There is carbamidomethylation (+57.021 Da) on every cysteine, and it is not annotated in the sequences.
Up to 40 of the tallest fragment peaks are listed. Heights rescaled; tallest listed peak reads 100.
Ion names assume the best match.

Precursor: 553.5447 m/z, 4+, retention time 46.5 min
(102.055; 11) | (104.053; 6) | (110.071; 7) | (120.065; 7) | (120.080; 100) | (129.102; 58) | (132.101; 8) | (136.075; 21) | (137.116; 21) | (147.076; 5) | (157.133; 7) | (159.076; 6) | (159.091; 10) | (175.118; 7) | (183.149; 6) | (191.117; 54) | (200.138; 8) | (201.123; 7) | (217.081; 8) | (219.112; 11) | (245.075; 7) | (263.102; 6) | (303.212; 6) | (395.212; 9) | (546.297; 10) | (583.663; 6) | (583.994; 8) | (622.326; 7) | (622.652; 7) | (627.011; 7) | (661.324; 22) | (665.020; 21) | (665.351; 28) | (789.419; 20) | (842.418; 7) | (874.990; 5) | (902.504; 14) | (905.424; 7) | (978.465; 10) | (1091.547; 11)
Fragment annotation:
ion	m/z
imm(E)	102.055
imm(F)	120.080
y1-H2O	129.102
imm(Y)	136.075
a2	191.117
DE-CO internal	217.081
b2	219.112
DE internal	245.075
FD internal	263.102
y2	303.212
y6++	395.212
y4	546.297
y14+++	583.663
y14+++ M+1	583.994
y5	661.324
y16+++	665.020
y16+++ M+1	665.351
y6	789.419
y14++	874.990
y7	902.504
Top hit: AFDEYGRPFLIIKDQDRK, 0.90
Modified residues: none; Mass error: +0.6 ppm; Intensity explained: 73%; Bond coverage: 7 of 17; From protein: T-complex protein 1 subunit epsilon (CCT5, P48643); Residues the ladder does not order: A1-F2, D3-E4, Y5-I11, Q15-D16, R17-K18

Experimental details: Material from Homo sapiens was analysed. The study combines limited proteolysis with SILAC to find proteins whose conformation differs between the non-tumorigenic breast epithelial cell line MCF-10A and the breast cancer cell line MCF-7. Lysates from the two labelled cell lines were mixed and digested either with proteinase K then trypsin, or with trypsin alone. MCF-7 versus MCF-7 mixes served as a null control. Sample details: material: cell lysate; method: SILAC, Q Exactive; silac pair: MCF-10A vs MCF-7. The fragmentation method was HCD.